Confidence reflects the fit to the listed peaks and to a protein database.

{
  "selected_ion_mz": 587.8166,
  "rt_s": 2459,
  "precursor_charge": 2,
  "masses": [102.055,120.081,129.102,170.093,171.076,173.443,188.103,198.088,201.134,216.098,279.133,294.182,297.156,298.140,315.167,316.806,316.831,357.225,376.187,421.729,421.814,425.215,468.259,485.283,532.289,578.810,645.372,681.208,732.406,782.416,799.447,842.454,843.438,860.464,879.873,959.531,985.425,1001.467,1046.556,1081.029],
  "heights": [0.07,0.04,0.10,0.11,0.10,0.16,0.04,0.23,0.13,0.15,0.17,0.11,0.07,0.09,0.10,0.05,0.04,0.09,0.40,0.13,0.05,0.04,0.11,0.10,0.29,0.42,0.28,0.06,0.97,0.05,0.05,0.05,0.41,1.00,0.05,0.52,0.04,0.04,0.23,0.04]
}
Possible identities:
* QSVQSIRPPY (0.99)
PTMs: none | Precursor error: +3.8 ppm | Intensity explained: 82% | Cleavages seen: 8 of 9 | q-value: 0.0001 | From protein: Nuclear receptor coactivator 3 (NCOA3, Q9Y6Q9) | Location: 843-852 | Taxon: Homo sapiens | Observed mass: 1173.619 Da | Residues whose order the peaks leave open: P9-Y10
Assigned peaks: y2 at 279.133, y3 at 376.187, y4 at 532.289, y5 at 645.372, y6 at 732.406, y7 at 860.464, y8 at 959.531, y9 at 1046.556, b2 at 216.098, b3 at 315.167, b7 at 799.447, y7-H2O at 842.454, y7-NH3 at 843.438, y7-H2O 2+ at 421.729, b2-H2O at 198.088, b3-H2O at 297.156, b3-NH3 at 298.140, b4-H2O at 425.215, b7-NH3 at 782.416, a2 at 188.103, prec-H2O 2+ at 578.810, SIR internal at 357.225, QSIR internal at 485.283

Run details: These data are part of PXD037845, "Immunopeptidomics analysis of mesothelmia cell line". Source species: Homo sapiens. Prep note: protease digestion skipped. The peptides were measured on Orbitrap Fusion.